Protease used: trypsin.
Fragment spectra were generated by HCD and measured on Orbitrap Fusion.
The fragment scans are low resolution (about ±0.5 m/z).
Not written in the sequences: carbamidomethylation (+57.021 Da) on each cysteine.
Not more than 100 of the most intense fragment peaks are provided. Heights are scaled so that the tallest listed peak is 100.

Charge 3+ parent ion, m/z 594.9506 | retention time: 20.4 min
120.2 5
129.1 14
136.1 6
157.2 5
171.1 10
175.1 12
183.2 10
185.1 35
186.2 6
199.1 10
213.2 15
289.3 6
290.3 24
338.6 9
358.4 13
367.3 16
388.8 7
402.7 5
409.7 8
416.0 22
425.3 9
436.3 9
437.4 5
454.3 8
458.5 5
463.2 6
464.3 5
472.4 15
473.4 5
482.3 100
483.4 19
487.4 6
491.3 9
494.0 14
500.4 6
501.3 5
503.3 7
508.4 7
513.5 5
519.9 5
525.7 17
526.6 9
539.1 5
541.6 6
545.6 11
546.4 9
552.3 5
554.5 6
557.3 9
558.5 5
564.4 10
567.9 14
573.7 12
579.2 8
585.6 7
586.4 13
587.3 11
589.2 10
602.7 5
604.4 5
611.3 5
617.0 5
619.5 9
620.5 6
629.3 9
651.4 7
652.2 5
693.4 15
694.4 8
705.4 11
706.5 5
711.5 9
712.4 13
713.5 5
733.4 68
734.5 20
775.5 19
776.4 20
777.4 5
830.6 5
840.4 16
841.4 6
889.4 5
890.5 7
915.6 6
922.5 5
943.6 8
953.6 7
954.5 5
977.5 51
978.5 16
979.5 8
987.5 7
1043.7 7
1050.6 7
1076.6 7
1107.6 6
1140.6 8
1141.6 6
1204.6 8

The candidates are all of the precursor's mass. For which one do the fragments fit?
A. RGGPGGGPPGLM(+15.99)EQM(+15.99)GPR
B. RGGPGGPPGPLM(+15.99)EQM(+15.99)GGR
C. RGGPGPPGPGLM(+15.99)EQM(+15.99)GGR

Answer: B
Ion matches (b and y): 12 for A, 29 for B and 20 for C.

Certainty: 99%
Fragment ions:
b6	482.3
b9	733.4
b7^2	290.3
b10^2	416.0
b9 13C	734.5
b16^2 or y16-H2O^2	776.4
b6 13C	483.4
y9^2	525.7
b9^2	367.3
y7	840.4
y6	693.4
b5^2	213.2
b11^2	472.4
a1	129.1
b9-H2O^2	358.4
y1	175.1
y5	564.4
precursor-H2O^3	589.2
b5	425.3
y4	436.3
b11	943.6
y6 13C	694.4
y11	1204.6
a6	454.3
y12^2	651.4
y8	953.6
y9	1050.6
y10	1107.6
y3	289.3
y10^2	554.5
y7 13C	841.4
y1-H2O	157.2
b10	830.6